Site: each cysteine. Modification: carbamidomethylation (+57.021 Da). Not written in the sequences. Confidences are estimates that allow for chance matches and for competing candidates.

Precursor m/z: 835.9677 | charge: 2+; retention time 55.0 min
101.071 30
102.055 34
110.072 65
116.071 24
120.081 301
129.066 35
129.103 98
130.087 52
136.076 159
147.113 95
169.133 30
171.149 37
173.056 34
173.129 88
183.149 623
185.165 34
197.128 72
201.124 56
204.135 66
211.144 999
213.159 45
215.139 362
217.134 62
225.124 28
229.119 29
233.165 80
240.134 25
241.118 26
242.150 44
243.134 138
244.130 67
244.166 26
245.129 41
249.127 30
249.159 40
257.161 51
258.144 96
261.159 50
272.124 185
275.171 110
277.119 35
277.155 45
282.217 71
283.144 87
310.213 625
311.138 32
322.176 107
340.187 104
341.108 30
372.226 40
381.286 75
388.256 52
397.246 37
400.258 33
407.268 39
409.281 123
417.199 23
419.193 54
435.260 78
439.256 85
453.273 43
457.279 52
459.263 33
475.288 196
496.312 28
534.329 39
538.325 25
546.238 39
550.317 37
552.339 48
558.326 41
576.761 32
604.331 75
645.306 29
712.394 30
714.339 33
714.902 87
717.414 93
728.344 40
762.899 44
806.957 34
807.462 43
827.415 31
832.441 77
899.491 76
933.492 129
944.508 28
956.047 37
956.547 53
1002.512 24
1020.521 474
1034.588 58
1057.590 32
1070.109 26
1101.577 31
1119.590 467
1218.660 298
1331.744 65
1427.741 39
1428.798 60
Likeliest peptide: EIPLVVSTDLESIQK (confidence 0.99)
Calculated monoisotopic mass: 1669.9138 Da; Precursor mass error: +4.2 ppm; Backbone bonds with an ion: 13 of 14; Neutral mass: 1669.921 Da; Peptide ends: one end was not made by the enzyme; Order taken from the database: E1-I2
What each peak is: 147.113 y1 +K, 275.171 y2 +Q, 388.256 y3 +I, 475.288 y4 +S, 604.331 y5 +E, 717.414 y6 +L, 832.441 y7 +D, 933.492 y8 +T, 1020.521 y9 +S, 1119.590 y10 +V, 1218.660 y11 +V, 1331.744 y12 +L, 1428.798 y13 +P, 714.902 y13^2+, 243.134 b2 +EI, 340.187 b3 +P, 453.273 b4 +L, 552.339 b5 +V, 129.103 y1-H2O, 130.087 y1-NH3, 257.161 y2-H2O, 258.144 y2-NH3, 457.279 y4-H2O, 1002.512 y9-H2O, 1101.577 y10-H2O, 225.124 b2-H2O, 322.176 b3-H2O, 435.260 b4-H2O, 534.329 b5-H2O, 102.055 a1, 215.139 a2, 310.213 internal-PLV, 409.281 internal-PLVV, 417.199 internal-STDL, 496.312 internal-PLVVS, 101.071 imm(Q)

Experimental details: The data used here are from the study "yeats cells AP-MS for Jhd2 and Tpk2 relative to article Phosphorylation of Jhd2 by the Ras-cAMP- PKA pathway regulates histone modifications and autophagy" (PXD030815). Organism: Saccharomyces cerevisiae. Sample conditions: material: affinity-purified protein complexes from cell lysate; medium: YPD rich medium; time: grown to OD600 1.0; extract: anti-FLAG or IgG bead affinity purification, on-bead trypsin digest. Digest: trypsin. Fragmentation by HCD; spectra measured on Q Exactive HF.